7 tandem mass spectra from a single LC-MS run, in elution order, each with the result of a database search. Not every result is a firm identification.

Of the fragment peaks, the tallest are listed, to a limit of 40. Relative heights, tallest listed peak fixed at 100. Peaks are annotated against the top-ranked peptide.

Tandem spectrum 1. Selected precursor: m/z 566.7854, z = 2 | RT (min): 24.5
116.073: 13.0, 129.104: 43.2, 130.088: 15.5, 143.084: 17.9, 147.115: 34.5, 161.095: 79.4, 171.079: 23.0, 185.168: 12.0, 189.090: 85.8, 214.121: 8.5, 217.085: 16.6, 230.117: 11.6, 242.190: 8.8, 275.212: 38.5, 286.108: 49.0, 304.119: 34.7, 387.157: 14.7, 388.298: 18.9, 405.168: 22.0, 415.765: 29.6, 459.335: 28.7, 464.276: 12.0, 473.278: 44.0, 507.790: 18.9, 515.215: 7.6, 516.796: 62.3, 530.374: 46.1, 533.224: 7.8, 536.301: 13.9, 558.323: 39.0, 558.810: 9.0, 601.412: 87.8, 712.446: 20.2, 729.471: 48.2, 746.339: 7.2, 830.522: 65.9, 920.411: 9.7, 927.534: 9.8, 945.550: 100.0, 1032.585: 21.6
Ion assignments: no assignments
Matches: no confident match

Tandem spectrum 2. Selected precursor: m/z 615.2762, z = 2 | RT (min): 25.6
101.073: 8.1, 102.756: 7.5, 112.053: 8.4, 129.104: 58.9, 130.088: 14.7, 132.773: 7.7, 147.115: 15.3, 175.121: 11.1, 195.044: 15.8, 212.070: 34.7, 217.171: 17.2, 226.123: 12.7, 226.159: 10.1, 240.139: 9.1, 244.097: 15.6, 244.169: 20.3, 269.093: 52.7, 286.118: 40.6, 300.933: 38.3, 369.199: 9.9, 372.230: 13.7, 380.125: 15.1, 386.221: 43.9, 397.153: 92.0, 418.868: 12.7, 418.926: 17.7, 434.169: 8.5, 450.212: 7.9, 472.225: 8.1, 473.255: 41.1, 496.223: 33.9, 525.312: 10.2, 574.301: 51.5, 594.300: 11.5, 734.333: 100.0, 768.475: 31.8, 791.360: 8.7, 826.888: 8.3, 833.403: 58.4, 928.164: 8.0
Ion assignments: Q immonium at 101.073 | y1 at 175.121 | b2-NH3 at 195.044 | b2 at 212.070 | b3 at 269.093 | y3-NH3 at 369.199 | b4-NH3 at 380.125 | y3 at 386.221 | b4 at 397.153 | y8-H2O(2+) at 472.225 | y4 at 473.255 | b5 at 496.223 | y5 at 574.301 | y6 at 734.333 | y7 at 833.403
Matches:
1. N[-17.0265]NGQVC[+57.0215]TSPNR: outside chance, 35%
2. NN[-17.0265]GQVC[+57.0215]TSPNR: outside chance, 35%

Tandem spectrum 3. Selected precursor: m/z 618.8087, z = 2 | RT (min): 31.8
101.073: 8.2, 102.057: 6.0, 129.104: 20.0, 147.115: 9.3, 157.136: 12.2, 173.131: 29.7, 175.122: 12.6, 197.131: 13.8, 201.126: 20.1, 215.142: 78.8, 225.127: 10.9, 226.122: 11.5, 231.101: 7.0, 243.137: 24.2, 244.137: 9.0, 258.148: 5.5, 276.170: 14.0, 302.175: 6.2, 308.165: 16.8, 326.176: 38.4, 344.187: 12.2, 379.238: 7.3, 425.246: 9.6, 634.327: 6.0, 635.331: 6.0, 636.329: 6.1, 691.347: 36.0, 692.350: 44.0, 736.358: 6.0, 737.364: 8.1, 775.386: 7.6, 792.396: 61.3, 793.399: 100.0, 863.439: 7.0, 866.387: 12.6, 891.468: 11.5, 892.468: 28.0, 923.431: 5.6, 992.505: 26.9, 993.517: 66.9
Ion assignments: y1 at 147.115 | b2-H2O at 226.122 | y2-H2O at 258.148 | y8 at 863.439
Matches:
1. DKENSMAALEK selected as M+1: uncertain, 45%

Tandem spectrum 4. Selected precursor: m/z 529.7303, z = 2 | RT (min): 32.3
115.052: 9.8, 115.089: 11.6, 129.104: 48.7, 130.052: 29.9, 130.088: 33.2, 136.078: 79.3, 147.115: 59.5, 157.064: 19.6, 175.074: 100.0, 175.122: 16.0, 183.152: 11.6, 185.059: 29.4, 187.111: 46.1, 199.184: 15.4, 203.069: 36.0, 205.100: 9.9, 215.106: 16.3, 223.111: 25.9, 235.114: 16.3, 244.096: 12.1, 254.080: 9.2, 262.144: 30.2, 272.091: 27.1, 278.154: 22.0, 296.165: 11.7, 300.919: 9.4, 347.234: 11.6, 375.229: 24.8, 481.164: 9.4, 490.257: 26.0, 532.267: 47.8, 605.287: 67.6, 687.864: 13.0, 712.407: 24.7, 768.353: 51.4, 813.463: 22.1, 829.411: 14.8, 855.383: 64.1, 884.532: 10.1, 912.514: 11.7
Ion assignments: y1-H2O at 129.104 | y1-NH3 at 130.088 | Y immonium at 136.078 | y1 at 147.115 | a2 at 175.074 | b2-H2O at 185.059 | b2 at 203.069 | y2 at 262.144 | b3-H2O at 272.091 | y3 at 375.229 | int. SYDD at 481.164 | y4 at 490.257 | y5 at 605.287 | y6 at 768.353 | y7 at 855.383
Matches:
1. DSSYDDLDK selected as M+1: secure, 99%
Monoisotopic mass: 1056.4247 Da

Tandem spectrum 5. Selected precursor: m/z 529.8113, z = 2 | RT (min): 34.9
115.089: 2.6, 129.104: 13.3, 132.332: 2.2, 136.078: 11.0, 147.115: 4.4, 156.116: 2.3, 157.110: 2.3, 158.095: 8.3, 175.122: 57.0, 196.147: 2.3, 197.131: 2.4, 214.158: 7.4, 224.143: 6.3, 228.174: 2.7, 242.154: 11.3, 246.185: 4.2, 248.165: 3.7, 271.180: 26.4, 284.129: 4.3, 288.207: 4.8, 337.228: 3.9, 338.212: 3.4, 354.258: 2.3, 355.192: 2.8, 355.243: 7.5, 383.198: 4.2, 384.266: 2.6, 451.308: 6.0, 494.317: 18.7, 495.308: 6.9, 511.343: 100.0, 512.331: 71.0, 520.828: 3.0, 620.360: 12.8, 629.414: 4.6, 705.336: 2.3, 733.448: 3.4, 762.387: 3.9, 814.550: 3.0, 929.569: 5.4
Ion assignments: Y immonium at 136.078 | y1 at 147.115 | y5 at 620.360 | y6 at 733.448 | y8 at 929.569
Matches:
1. ET[-18.0106]IIGYRPK: outside chance, 30%
2. E[-18.0106]TIIGYRPK: outside chance, 5%

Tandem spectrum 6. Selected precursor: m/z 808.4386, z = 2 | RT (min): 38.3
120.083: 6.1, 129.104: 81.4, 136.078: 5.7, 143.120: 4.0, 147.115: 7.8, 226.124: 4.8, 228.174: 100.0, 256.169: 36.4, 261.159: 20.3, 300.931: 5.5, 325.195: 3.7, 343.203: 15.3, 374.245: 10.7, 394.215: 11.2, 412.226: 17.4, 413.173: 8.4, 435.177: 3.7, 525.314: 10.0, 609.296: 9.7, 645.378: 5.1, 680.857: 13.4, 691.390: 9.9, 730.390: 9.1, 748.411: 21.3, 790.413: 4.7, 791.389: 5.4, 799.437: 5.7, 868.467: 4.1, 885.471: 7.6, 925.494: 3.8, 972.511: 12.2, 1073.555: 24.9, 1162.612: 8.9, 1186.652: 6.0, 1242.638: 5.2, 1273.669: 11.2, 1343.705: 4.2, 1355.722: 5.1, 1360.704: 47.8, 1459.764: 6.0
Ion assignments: a1 at 129.104 | Y immonium at 136.078 | y1 at 147.115 | a2 at 228.174 | b2 at 256.169 | y2 at 261.159 | b3-H2O at 325.195 | b3 at 343.203 | y3 at 374.245 | b4-H2O at 412.226 | b5-H2O at 525.314 | y13(2+) at 680.857 | y6 at 691.390 | y14(2+) at 730.390 | y7 at 748.411 | prec-H2O(2+) at 799.437 | b8 at 868.467 | y8 at 885.471 | b9 at 925.494 | y9 at 972.511 | y10 at 1073.555 | y11 at 1186.652 | b12 at 1242.638 | y12 at 1273.669 | b13 at 1355.722 | y13 at 1360.704 | y14 at 1459.764
Matches:
1. [+57.0215]-VVSSITSHGPGYLNK: favoured, 70%

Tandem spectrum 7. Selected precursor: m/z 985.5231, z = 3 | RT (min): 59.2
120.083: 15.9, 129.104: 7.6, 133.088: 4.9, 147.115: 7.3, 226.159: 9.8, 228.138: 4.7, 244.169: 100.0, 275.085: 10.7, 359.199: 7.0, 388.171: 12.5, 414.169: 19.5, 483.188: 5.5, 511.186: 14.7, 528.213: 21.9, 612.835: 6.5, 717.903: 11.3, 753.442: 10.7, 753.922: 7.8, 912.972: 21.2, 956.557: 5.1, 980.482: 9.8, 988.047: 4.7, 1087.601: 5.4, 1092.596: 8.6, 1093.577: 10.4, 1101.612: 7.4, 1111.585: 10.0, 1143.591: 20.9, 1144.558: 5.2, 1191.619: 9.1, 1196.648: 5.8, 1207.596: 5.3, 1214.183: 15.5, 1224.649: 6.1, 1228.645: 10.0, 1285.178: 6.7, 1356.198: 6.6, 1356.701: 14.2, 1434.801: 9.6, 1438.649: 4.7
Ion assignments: y1-H2O at 129.104 | y1 at 147.115 | y2-H2O at 226.159 | int. LN at 228.138 | y2 at 244.169 | y3 at 359.199 | b4 at 414.169 | b5-NH3 at 511.186 | b5 at 528.213 | y11(2+) at 612.835 | y13(2+) at 717.903 | y9 at 956.557 | y18(2+) at 988.047 | y10 at 1087.601 | y21(2+) at 1101.612 | b12 at 1207.596 | y23(2+) at 1214.183 | b26(2+) at 1356.198 | b26(2+)+i at 1356.701 | y13 at 1434.801
Matches:
1. PSNDNPQGGILNIEAPIHMSNVALLDPK: probable, 90%
Monoisotopic mass: 2953.4968 Da

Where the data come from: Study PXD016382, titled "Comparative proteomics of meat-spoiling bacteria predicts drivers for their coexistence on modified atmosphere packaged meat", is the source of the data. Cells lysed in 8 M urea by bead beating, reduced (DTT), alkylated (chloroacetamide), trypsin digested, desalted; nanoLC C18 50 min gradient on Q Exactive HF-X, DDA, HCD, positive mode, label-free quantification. Sample details: material: bacterial cells; medium: meat simulation medium; time: exponential growth phase. The digest was prepared with trypsin. Data were collected with HCD fragmentation on Q Exactive HF-X.